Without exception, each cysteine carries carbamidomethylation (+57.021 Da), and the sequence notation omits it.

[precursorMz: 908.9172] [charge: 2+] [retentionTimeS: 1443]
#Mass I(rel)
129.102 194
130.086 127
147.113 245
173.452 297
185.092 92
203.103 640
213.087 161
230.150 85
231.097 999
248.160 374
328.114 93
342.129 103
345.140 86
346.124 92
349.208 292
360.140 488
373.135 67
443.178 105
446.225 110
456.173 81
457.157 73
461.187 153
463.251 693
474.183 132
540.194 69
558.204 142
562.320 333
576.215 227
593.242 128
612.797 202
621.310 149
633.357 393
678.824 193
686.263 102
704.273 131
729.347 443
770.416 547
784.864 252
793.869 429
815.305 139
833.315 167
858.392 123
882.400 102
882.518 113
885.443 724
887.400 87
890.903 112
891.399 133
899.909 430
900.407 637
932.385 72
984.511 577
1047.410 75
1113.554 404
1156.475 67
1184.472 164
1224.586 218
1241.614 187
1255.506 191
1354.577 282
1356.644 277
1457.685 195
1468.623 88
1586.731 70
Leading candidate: TEETDQEVDHAVNTTK (0.99)
Mods: none
Protein: Methyl-accepting chemotaxis protein (SMUL_2594, A0AA86AN02)
Position in protein: 282-297
Species: Sulfurospirillum multivorans
Order not shown by the fragments: none
Assigned peaks: 147.113 (y1), 248.160 (y2), 349.208 (y3), 463.251 (y4), 562.320 (y5), 633.357 (y6), 770.416 (y7), 885.443 (y8), 984.511 (y9), 1113.554 (y10), 1241.614 (y11), 621.310 (y11^2+), 1356.644 (y12), 678.824 (y12^2+), 1457.685 (y13), 729.347 (y13^2+), 1586.731 (y14), 793.869 (y14^2+), 858.392 (y15^2+), 231.097 (b2), 360.140 (b3), 461.187 (b4), 576.215 (b5), 704.273 (b6), 833.315 (b7), 932.385 (b8), 1047.410 (b9), 1184.472 (b10), 1255.506 (b11), 1354.577 (b12), 1468.623 (b13), 129.102 (y1-H2O), 130.086 (y1-NH3), 230.150 (y2-H2O), 446.225 (y4-NH3), 1224.586 (y11-NH3), 612.797 (y11-NH3^2+), 784.864 (y14-H2O^2+), 213.087 (b2-H2O), 342.129 (b3-H2O), 443.178 (b4-H2O), 558.204 (b5-H2O), 686.263 (b6-H2O), 815.305 (b7-H2O), 203.103 (a2), 1156.475 (a10), 899.909 (precursor-H2O^2+), 900.407 (precursor-NH3^2+), 328.114 (int(ETD-H2O)), 345.140 (int(TDQ)), 346.124 (int(ETD)), 373.135 (int(DQE)), 474.183 (int(ETDQ))

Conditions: Organisms in this study: Sulfurospirillum multivorans and Sulfurospirillum cavolei NBRC 109482. Sample details: material: cells; extract: crude extract, short SDS gel cleanup. Digestion: trypsin. Run on Orbitrap Fusion, fragmented with HCD.